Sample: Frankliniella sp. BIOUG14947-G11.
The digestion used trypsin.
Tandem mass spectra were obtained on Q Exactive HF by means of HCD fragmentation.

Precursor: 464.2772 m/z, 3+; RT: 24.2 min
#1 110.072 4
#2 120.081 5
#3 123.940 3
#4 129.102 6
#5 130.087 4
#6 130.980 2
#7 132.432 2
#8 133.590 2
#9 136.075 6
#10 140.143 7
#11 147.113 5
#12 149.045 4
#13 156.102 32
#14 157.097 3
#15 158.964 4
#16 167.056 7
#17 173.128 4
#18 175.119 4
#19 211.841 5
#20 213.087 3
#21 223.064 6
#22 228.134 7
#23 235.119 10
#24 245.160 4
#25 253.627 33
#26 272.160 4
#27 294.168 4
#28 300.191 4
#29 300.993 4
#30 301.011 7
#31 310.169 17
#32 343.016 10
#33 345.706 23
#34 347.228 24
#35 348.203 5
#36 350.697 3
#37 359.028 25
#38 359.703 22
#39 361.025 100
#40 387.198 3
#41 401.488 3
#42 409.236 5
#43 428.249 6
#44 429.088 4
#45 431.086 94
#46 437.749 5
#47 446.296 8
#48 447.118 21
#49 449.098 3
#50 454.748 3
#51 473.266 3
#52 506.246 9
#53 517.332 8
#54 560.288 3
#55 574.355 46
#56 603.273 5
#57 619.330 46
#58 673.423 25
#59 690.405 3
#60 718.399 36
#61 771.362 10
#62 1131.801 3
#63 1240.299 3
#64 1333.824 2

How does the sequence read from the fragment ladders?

Converting the precursor at m/z 464.2772 (3+) to neutral mass gives 1389.810 Da.

From the C-terminus, the y series, with water plus one proton (19.018) as its origin:
y1 147.113: +128.095 = K
y 347.228: +200.115 = maybe L/I + S, or T + V; order not shown
y 446.296: +99.068 = V
y 517.332: +71.036 = A
y 574.355: +57.023 = G
y 673.423: +99.068 = V
Last y ion to MH+: 717.39 = an unread stretch

The b ions, taken from the N-terminus, build up from a proton (1.007):
b2 294.168: +293.161 = maybe H + R; order not shown
b4 506.246: +212.078 = maybe D + P; order not shown
b5 619.330: +113.084 = L/I
b6 718.399: +99.069 = V

From these steps alone: [293.161][212.078]LVVGAV[200.115]K. Leu and Ile weigh the same, so both are written L.

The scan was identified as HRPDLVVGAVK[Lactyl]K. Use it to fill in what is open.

HR accounts for the 293.161 gap (calc. 293.160).
PD accounts for the 212.078 gap (calc. 212.080).
K[Lactyl] accounts for the 200.115 gap (calc. 200.116).
Whole peptide: calculated 1389.809 Da, measured 1389.810.

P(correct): 0.90
Peak assignments: 619.330 b5 | 574.355 y5 | 718.399 b6 | 253.627 b4++ | 673.423 y6 | 347.228 y2 | 359.703 b6++ | 310.169 b5++ | 506.246 b4 | 517.332 y4 | 446.296 y3 | 228.134 internal VGA | 428.249 internal GAVK[Lactyl] | 129.102 y1-H2O | 437.749 b8++ | 147.113 y1 | 409.236 b7++ | 130.087 y1-NH3 | 110.072 H immonium | 294.168 b2 | 473.266 b9++ | 690.405 a6 | 350.697 b6-H2O++